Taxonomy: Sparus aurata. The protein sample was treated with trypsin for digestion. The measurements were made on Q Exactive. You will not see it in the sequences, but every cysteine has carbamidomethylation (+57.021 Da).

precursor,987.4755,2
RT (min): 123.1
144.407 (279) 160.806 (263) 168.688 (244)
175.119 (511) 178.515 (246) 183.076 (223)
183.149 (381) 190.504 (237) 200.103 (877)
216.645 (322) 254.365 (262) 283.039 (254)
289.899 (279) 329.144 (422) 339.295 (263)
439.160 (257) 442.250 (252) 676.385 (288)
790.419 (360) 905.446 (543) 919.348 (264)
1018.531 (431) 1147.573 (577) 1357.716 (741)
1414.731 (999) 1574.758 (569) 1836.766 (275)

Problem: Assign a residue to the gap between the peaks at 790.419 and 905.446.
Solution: Measured gap 115.027 versus residue mass 115.027: a match to aspartate (D).

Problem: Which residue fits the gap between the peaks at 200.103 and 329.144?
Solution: The match is glutamate (E): gap 129.041, residue mass 129.043.

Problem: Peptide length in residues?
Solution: Peptide length = 18 residues.

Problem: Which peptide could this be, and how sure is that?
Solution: AQEACGPLEIDNALSMVR, probability 99%

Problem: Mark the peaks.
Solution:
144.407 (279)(unknown) 160.806 (263)(unknown) 168.688 (244)(unknown)
175.119 (511)(y1) 178.515 (246)(unknown) 183.076 (223)(b2-17)
183.149 (381)(unknown) 190.504 (237)(unknown) 200.103 (877)(b2)
216.645 (322)(unknown) 254.365 (262)(unknown) 283.039 (254)(unknown)
289.899 (279)(unknown) 329.144 (422)(b3) 339.295 (263)(unknown)
439.160 (257)(unknown) 442.250 (252)(unknown) 676.385 (288)(y6)
790.419 (360)(y7) 905.446 (543)(y8) 919.348 (264)(unknown)
1018.531 (431)(y9) 1147.573 (577)(y10) 1357.716 (741)(y12)
1414.731 (999)(y13) 1574.758 (569)(y14) 1836.766 (275)(unknown)

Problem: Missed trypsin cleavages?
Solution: No missed sites.

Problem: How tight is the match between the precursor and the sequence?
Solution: Calculated m/z: 987.4746; error: +0.9 ppm.

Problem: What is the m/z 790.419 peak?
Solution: mz=790.419; ion=y7; description=the last 7 residues (NALSMVR), charge 1+

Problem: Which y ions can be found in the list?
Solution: y1, y6, y7, y8, y9, y10, y12, y13 and y14.